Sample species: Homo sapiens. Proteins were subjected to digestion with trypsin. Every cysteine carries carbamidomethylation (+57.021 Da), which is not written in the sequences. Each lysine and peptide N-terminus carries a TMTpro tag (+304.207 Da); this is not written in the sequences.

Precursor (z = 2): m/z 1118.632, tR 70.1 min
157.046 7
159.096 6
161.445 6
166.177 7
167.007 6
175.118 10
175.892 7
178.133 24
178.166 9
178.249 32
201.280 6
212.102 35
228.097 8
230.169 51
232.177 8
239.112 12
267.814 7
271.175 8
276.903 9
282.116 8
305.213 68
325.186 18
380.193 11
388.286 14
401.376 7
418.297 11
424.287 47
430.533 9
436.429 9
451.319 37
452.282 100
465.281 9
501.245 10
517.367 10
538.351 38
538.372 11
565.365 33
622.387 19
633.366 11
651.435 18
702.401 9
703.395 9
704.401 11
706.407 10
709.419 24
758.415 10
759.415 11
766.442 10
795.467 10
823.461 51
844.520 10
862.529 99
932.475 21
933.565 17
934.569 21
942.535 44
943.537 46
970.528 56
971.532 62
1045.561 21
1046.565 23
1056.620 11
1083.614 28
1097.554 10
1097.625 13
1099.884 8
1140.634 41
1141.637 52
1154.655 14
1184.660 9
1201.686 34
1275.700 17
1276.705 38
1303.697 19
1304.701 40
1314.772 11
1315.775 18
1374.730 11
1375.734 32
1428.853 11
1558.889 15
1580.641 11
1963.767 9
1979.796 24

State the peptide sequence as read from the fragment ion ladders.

The uncharged mass of the precursor at m/z 1118.632 (2+) is 2235.249 Da.

y-ion ladder, read starting at the C-terminus, from H2O plus a proton (19.018):
y1 451.319: +432.301 = K(+304.21)
y2 538.351: +87.032 = S
y3 651.435: +113.084 = L/I
y5 862.529: +211.094 = maybe N + P; order not shown
y6 933.565: +71.036 = A
Final y -> MH+: 1302.69 = a gap of unknown composition

b series, read from the N-terminus, starting from a proton (1.007):
b1 452.282: +451.275 = F with the terminal +304.21
b2 565.365: +113.083 = L/I
b3 622.387: +57.022 = G
b4 709.419: +87.032 = S
b5 766.442: +57.023 = G
b6 823.461: +57.019 = G
b7 970.528: +147.067 = F
b8 1083.614: +113.086 = L/I
b9 1140.634: +57.020 = G
b10 1303.697: +163.063 = Y
b11 1374.730: +71.033 = A

That gives FLGSGGFLGYA[211.094 Da]LSK; these steps do not settle the rest. Leu and Ile weigh the same, so both are written L.

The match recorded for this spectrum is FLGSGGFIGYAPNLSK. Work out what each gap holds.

211.094: PN, 211.096 by calculation
Its calculated mass is 2235.255 Da, and the precursor gives 2235.249.

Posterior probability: 0.99
Ion assignments: {"tag ion": 305.213, "internal-PNL": 325.186, "a1+": 424.287, "y1+": 451.319, "b1+": 452.282, "y2+": 538.351, "b2+": 565.365, "b3+": 622.387, "y3+": 651.435, "b4+": 709.419, "b5+": 766.442, "a6+": 795.467, "b6+": 823.461, "y5-H2O+": 844.520, "y5+": 862.529, "y6+": 933.565, "a7+": 942.535, "a7+ 13C": 943.537, "b7+": 970.528, "b7+ 13C": 971.532, "b8+": 1083.614, "b9+": 1140.634, "b9+ 13C": 1141.637, "a10+": 1275.700, "b10+": 1303.697, "b11+": 1374.730}